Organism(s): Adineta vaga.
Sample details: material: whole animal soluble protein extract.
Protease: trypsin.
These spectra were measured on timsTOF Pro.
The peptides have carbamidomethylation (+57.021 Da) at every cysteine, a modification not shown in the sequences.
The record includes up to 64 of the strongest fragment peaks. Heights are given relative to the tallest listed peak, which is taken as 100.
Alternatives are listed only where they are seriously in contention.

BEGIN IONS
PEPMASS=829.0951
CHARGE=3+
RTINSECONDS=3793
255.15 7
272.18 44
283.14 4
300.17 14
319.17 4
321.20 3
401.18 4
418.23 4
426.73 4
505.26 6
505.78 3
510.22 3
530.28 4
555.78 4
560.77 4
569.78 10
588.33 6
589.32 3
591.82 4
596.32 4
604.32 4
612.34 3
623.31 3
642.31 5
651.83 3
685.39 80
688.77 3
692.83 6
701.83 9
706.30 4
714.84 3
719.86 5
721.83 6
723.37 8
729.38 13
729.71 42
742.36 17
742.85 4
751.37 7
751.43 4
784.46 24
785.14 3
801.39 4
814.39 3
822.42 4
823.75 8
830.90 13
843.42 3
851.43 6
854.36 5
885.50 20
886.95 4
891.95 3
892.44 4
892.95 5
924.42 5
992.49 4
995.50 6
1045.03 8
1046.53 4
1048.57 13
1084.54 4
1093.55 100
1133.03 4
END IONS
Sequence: WIPVNREPASGTEYTVPGLVDGK
Reliability: 99%
Formula: C112H173N29O35; Theoretical neutral mass: 2484.2649 Da; Mass error: -0.6 ppm; Backbone bonds with an ion: 11 of 22; Order not shown by the fragments: W1-I2, N5-G11, T12-E13, G18-L19, D21-K23
Annotated peaks: a2 = 272.18, b2 = 300.17, y3 = 319.17, y4 = 418.23, y6 = 588.33, int PVNRE = 596.32, b11 2+ = 604.32, y7 = 685.39, y21 3+ = 729.38, y8 = 784.46, y9 = 885.50, b16-H2O 2+ = 891.95, b16-NH3 2+ = 892.44, y19 2+ = 995.50, y20 2+ = 1045.03, b9-NH3 = 1046.53, y10 = 1048.57, y21-H2O 2+ = 1084.54, y21 2+ = 1093.55